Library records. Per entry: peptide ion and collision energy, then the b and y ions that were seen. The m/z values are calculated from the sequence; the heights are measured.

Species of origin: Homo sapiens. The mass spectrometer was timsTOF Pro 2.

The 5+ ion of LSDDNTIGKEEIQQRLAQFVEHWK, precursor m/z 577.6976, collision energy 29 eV
[
- 333.192/47 (y2)
- 470.251/57 (y3)
- 545.220/43 (b5)
- 599.294/52 (y4)
- 646.268/63 (b6)
- 698.362/37 (y5)
- 785.418/72 (y12++)
- 841.960/65 (y13++)
- 845.430/100 (y6)
- 920.974/66 (b16++)
- 973.489/41 (y7)
]

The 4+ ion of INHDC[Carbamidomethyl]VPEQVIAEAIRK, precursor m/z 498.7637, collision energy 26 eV
[
- 228.134/43 (b2)
- 320.629/40 (b5++)
- 416.298/15 (y3)
- 450.287/45 (y8++)
- 480.220/31 (b4)
- 487.335/35 (y4)
- 514.317/56 (y9++)
- 578.838/42 (y10++)
- 616.378/22 (y5)
- 627.364/22 (y11++)
- 640.251/39 (b5)
- 687.415/100 (y6)
- 739.319/41 (b6)
- 800.499/31 (y7)
- 899.567/24 (y8)
- 1027.626/35 (y9)
- 1093.473/17 (b9)
- 1156.668/18 (y10)
]

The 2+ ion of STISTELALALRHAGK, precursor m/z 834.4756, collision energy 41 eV
[
- 389.203/80 (b4)
- 412.230/100 (y4)
- 568.331/50 (y5)
- 619.293/38 (b6)
- 681.415/45 (y6)
- 732.377/65 (b7)
- 752.453/64 (y7)
- 865.537/41 (y8)
- 916.499/42 (b9)
- 936.574/46 (y9)
- 1049.658/85 (y10)
- 1178.700/64 (y11)
- 1366.780/46 (y13)
- 1393.780/20 (b13)
- 1521.838/30 (b15)
]

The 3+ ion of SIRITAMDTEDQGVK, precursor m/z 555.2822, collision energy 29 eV
[
- 286.182/12 (b5++)
- 303.203/41 (y3)
- 357.224/30 (b3)
- 388.693/55 (y7++)
- 431.261/42 (y4)
- 444.734/64 (b8++)
- 470.309/30 (b4)
- 495.258/40 (b9++)
- 546.288/100 (y5)
- 571.356/35 (b5)
- 642.393/77 (b6)
- 675.331/58 (y6)
- 732.362/69 (y13++)
- 759.367/10 (b14++)
- 773.434/54 (b7)
- 776.378/75 (y7)
- 888.461/46 (b8)
- 891.405/43 (y8)
- 989.508/27 (b9)
- 1022.446/44 (y9)
- 1093.483/11 (y10)
- 1118.551/41 (b10)
- 1233.578/28 (b11)
]